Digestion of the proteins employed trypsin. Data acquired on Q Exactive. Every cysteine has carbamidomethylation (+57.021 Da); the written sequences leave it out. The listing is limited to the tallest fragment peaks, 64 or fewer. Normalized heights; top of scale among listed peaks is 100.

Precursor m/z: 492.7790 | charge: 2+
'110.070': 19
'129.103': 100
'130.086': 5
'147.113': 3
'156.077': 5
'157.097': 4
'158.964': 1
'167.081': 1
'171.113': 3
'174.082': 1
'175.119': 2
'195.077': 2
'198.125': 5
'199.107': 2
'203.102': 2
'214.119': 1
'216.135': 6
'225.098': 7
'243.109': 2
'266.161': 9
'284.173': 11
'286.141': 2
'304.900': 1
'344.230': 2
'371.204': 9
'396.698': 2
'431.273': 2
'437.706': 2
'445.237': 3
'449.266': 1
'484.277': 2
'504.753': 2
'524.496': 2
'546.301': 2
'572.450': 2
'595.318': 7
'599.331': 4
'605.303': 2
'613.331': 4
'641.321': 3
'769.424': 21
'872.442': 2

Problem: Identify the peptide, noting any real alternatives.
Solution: SKGVELSHK - almost certain, 99%

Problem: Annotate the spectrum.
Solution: 110.07: imm. H; 129.10: y(1)-H2O; 130.09: y(1)-NH3; 147.11: y(1); 198.13: b(2)-H2O; 199.11: b(2)-NH3; 216.14: b(2); 266.16: y(2)-H2O; 284.17: y(2); 286.14: internal GVE; 371.20: y(3); 449.27: y(8)^2; 595.32: y(5)-H2O; 613.33: y(5); 769.42: y(7)

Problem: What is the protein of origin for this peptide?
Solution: AMP-dependent synthetase/ligase domain-containing protein (HMPREF9195_00215, A0AA87TH25, Treponema medium), residues 171 to 179.

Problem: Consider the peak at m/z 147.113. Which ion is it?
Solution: The identity of the m/z 147.113 peak is y(1): the last residue (K), charge 1+.

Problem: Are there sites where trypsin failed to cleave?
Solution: Cleavage did not occur after K2; the total is 1.